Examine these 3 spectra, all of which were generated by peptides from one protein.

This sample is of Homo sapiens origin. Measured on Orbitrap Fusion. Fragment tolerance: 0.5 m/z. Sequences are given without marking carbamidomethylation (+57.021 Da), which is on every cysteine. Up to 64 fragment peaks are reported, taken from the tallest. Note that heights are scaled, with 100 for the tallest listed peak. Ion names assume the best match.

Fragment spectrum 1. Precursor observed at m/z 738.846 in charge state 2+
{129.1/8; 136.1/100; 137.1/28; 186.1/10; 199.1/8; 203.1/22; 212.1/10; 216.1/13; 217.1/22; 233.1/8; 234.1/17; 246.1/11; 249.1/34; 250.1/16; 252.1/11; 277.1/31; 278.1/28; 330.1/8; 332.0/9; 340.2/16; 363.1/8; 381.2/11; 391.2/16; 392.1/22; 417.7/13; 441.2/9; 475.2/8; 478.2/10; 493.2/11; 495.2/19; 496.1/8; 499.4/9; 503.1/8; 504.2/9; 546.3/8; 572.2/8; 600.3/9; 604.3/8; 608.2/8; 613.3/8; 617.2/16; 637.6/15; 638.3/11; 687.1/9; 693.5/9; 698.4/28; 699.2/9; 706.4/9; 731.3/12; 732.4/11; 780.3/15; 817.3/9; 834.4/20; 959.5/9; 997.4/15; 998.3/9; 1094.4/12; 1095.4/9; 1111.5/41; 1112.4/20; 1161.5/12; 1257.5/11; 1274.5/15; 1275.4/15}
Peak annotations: 203.1: y2 +IA; 252.1: b2 +DK(+8); 381.2: b3 +E; 495.2: b4 +N; 706.4: b6 +PN; 834.4: b7 +Q; 417.7: b7 2+; 997.4: b8 +Y; 499.4: b8 2+; 1111.5: b9 +N; 1274.5: b10 +Y; 604.3: y10-H2O 2+; 234.1: b2-H2O; 363.1: b3-H2O; 478.2: b4-NH3; 817.3: b7-NH3; 1094.4: b9-NH3; 1257.5: b10-NH3; 136.1: Y immonium; 496.1: b4 iso1; 998.3: b8 iso1; 1095.4: b9-NH3 iso1; 1112.4: b9 iso1
Potential peptides:
#1 DK(+8)ENPNQYNYIA: secure, 99%

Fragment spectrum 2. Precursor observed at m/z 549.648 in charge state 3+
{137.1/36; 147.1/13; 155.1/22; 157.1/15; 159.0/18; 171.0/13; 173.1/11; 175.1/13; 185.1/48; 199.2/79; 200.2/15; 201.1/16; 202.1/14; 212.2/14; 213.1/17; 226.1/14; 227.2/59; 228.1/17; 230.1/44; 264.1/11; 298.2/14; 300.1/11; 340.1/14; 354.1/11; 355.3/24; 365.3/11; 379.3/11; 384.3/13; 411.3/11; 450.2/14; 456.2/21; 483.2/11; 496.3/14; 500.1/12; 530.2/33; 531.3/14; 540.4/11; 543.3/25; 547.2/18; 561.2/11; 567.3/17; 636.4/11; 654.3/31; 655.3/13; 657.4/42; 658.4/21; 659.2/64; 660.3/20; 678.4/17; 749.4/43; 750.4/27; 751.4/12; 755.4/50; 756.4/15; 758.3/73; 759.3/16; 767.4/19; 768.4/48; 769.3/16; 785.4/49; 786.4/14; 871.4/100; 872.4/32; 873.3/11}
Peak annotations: 155.1: y1 +K(+8); 355.3: y3 +SI; 456.2: y4 +T; 543.3: y5 +S; 657.4: y6 +N; 785.4: y7 +Q; 379.3: b3 +LK(+8)E; 450.2: b4 +A; 678.4: b6 +VE; 749.4: b7 +A; 496.3: b9 2+ +IQ; 137.1: y1-H2O; 767.4: y14 2+ or y7-H2O; 658.4: y6 iso1; 786.4: y7 iso1
Potential peptides:
#1 LK(+8)EAVEAIQNSTSIK(+8): secure, 99%

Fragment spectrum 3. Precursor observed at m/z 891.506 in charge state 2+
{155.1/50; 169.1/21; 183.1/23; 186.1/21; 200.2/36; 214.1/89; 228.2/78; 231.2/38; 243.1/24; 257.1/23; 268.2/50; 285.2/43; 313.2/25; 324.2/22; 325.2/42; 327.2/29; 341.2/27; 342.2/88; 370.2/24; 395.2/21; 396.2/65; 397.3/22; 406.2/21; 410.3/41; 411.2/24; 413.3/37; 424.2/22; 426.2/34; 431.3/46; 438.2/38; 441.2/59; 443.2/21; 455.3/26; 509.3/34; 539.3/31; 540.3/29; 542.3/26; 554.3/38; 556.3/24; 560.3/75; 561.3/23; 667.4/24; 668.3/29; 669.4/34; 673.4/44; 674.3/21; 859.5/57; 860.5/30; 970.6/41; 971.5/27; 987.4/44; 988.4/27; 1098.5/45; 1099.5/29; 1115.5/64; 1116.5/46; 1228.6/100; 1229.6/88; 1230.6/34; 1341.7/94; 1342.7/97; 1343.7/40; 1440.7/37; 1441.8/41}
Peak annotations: 155.1: y1 +K(+8); 268.2: y2 +I; 431.3: y3 +Y; 560.3: y4 +E; 673.4: y5 +I; 859.5: y6 +W; 987.4: y7 +Q; 1115.5: y8 +Q; 1228.6: y9 +L; 1341.7: y10 +L; 1440.7: y11 +V; 214.1: b3 +GGV; 342.2: b4 +Q; 441.2: b5 +V; 554.3: b6 +L; 667.4: b7 +L; 542.3: y4-H2O; 324.2: b4-H2O; 325.2: b4-NH3; 424.2: b5-NH3; 186.1: a3; 413.3: y3-H2O or a5; 561.3: y4 iso1; 674.3: y5 iso1; 860.5: y6 iso1; 988.4: y7 iso1; 1116.5: y8 iso1; 1229.6: y9 iso1; 1342.7: y10 iso1; 1441.8: y11 iso1
Potential peptides:
#1 GGVQVLLQQWIEYIK(+8): secure, 99%

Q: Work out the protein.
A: Cullin-4B (CUL4B, Q13620).

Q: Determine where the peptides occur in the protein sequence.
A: LKEAVEAIQNSTSIK (220-234), GGVQVLLQQWIEYIK (485-499), DKENPNQYNYIA (902-913).

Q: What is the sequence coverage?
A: Coverage 5% (42/913 residues).